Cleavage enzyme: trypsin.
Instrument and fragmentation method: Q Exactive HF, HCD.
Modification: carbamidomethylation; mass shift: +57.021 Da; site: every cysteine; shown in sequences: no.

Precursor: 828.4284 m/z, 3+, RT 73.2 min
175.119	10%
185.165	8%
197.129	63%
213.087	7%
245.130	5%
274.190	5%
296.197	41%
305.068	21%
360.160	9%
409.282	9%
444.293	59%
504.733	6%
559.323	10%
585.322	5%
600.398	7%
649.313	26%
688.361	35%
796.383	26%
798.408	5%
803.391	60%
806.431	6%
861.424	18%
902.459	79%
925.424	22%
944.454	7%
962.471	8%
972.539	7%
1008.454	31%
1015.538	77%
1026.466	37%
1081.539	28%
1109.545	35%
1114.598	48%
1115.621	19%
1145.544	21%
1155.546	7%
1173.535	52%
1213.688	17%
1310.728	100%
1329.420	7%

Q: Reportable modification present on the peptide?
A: Yes, the peptide has oxidation on M2.

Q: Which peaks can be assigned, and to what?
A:
y1 +R	175.119
y2 +V	274.190
y4 +GI	444.293
y5 +D	559.323
y6 +E	688.361
y7 +D	803.391
y8 +V	902.459
y9 +L	1015.538
y10 +V	1114.598
y11 +V	1213.688
y12 +P	1310.728
b5	649.313
b6 +F	796.383
b7 +E	925.424
b8 +T	1026.466
b9 +F	1173.535
b7-CH4SO	861.424
b8-CH4SO	962.471
b8-H2O	1008.454
b8-H2O++	504.733
b9-CH4SO	1109.545
b9-H2O	1155.546
a9	1145.544
int PV	197.129
int FP	245.130
int PVV	296.197
int PVVL	409.282

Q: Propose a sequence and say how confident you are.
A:
* RM[Oxidation]PTFFETFPVVLVDEDGIVR (confident)